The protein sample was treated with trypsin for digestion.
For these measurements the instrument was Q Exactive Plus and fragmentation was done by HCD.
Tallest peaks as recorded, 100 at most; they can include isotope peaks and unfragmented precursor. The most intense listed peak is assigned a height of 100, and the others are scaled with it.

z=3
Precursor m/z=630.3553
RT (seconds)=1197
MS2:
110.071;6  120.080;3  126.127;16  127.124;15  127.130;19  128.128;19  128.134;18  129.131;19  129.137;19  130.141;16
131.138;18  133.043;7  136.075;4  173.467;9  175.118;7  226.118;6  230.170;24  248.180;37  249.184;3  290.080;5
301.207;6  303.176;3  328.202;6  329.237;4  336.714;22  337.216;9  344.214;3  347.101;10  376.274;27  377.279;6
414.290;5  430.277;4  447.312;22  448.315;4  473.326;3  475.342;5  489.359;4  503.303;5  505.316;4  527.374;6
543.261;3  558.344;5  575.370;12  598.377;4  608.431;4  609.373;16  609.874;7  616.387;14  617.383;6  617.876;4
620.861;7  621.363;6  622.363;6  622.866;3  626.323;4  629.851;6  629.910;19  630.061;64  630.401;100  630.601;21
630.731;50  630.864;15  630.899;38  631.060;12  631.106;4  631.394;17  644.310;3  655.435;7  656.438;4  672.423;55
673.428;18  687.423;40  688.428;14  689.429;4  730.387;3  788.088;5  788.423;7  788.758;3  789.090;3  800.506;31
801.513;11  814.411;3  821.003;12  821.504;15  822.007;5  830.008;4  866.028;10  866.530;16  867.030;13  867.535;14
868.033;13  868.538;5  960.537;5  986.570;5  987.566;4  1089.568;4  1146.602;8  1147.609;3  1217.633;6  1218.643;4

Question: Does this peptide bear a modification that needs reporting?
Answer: Yes - a TMT 6/10/11-plex tag on the N-terminus, carbamidomethylation on C7 and a TMT 6/10/11-plex tag on K14.

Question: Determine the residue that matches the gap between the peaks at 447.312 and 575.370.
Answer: The spacing comes out at 128.058. That corresponds to glutamine (Q), residue mass 128.059.

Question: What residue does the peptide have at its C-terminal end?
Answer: Residue: lysine (K).

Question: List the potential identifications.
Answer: (tmt)-VSSIAIC(cam)EGAPQAK(tmt) (confident)

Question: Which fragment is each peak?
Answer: 376.27 (y1 +K(tmt)), 447.31 (y2 +A), 575.37 (y3 +Q), 672.42 (y4 +P), 336.71 (y4 2+), 329.24 (b1 +(tmt)-V), 503.30 (b3 +SS), 616.39 (b4 +I), 687.42 (b5 +A), 800.51 (b6 +I), 960.54 (b7 +C(cam)), 1146.60 (b9 +EG), 1217.63 (b10 +A), 558.34 (y3-NH3), 328.20 (y4-NH3 2+), 598.38 (b4-H2O), 226.12 (int(PQ)), 290.08 (int(C(cam)E)), 347.10 (int(C(cam)EG)), 133.04 (immonium C(cam)), 230.17 (tag ion), 126.13 (reporter ion), 127.12 (reporter ion), 127.13 (reporter ion), 128.13 (reporter ion), 128.13 (reporter ion), 129.13 (reporter ion), 129.14 (reporter ion), 130.14 (reporter ion), 131.14 (reporter ion), 337.22 (y4 2+ 13C), 377.28 (y1 13C), 448.32 (y2 13C), 673.43 (y4 13C), 688.43 (b5 13C), 689.43 (b5 13C2), 801.51 (b6 13C), 1147.61 (b9 13C), 1218.64 (b10 13C)

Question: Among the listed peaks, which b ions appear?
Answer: b1, b3, b4, b5, b6, b7, b9 and b10.